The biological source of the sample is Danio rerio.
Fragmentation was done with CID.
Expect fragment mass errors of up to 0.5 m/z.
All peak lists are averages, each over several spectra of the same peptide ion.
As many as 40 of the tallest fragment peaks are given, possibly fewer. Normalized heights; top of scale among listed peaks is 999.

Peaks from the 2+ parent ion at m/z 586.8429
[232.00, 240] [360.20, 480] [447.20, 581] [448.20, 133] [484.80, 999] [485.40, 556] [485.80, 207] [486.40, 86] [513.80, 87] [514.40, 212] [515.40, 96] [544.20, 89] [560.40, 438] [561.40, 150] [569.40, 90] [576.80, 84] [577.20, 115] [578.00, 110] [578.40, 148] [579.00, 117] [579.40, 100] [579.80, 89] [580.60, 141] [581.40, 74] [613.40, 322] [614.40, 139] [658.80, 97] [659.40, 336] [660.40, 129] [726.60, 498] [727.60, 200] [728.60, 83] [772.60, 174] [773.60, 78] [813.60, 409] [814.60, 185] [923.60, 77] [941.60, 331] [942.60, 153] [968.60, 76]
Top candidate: GFPVLVISQGR
Confidence in the match: 0.99
Other contenders: nothing close
Chemical formula: C54H89N15O14
Bond coverage: 7 of 10
Order taken from the database: G1-F2, P3-V4, G10-R11
Ion assignments:
* 484.80 = y9^2+
* 447.20 = y4
* 726.60 = b7
* 360.20 = y3
* 560.40 = y5
* 813.60 = b8
* 659.40 = y6
* 941.60 = b9
* 613.40 = b6
* 514.40 = b5
* 727.60 = b7 13C
* 814.60 = b8 13C
* 772.60 = y7
* 942.60 = b9 13C
* 561.40 = y5 13C
* 614.40 = b6 13C
* 448.20 = y4 13C
* 660.40 = y6 13C
* 515.40 = b5 13C
* 773.60 = y7 13C
* 923.60 = b9-H2O
* 968.60 = y9